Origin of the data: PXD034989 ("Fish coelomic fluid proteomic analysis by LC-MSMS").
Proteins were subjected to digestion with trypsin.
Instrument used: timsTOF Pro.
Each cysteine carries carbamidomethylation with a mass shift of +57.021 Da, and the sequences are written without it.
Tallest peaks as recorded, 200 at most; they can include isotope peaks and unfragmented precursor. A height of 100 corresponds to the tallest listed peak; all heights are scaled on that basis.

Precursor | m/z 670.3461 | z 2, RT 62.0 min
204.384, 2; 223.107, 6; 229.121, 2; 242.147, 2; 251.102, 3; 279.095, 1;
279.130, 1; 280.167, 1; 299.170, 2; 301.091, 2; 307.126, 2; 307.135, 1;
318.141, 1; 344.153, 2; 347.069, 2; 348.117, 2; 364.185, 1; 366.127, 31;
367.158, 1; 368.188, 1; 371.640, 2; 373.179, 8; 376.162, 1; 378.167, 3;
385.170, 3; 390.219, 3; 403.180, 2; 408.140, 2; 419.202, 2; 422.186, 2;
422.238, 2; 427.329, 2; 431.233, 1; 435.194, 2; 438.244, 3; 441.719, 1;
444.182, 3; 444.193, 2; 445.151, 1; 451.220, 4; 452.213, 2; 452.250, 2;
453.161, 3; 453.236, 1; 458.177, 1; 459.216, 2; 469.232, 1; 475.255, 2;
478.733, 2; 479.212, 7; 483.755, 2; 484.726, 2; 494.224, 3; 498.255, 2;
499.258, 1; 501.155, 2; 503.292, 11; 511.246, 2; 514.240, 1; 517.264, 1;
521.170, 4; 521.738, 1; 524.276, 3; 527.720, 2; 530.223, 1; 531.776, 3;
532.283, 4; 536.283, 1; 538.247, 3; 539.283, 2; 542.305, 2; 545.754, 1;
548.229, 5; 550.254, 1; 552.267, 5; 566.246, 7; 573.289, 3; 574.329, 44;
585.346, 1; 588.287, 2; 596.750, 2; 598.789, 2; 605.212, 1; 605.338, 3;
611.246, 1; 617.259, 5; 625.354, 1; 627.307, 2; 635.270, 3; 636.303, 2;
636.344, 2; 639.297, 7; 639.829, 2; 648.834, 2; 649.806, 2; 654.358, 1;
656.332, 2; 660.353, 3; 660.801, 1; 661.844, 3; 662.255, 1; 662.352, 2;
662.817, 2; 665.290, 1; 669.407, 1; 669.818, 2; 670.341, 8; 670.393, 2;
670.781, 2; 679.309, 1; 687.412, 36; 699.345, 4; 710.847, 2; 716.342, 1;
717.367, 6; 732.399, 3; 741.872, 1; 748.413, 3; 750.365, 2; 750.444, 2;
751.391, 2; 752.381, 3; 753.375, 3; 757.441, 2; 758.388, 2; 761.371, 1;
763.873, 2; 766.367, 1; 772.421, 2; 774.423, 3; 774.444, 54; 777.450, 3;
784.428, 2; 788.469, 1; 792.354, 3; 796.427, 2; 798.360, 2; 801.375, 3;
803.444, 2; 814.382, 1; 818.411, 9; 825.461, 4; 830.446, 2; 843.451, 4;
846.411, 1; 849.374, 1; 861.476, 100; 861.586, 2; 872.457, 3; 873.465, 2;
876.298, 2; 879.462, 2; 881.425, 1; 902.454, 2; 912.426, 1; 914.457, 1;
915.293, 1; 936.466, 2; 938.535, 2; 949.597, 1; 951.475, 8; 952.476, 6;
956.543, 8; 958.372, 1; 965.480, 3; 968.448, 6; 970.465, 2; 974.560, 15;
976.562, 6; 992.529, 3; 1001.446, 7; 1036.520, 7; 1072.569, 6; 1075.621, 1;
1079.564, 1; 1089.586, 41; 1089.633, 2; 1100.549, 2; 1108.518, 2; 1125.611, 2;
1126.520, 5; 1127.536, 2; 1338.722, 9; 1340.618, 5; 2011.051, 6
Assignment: SYDLSSLALNTR
Confidence: 99%
PTMs: none | Molecular formula: C57H94N16O21 | Calculated mass: 1338.6779 Da | Matched intensity: 51% | Bond coverage: 7 of 11 | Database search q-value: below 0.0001 | Observed mass: 1338.678 Da | Residues whose order the peaks leave open: S1-Y2, L9-R12
Fragment matches:
503.29 y4
574.33 y5
687.41 y6
774.44 y7
861.48 y8
974.56 y9
1089.59 y10
251.10 b2
366.13 b3
479.21 b4
566.25 b5
766.37 b7
373.18 y3-NH3
422.24 y8-H2O++
956.54 y9-H2O
348.12 b3-H2O
548.23 b5-H2O
635.27 b6-H2O
223.11 a2
451.22 a4
538.25 a5
670.34 precursor++
279.10 int YD
299.17 int ALN
403.18 int DLSS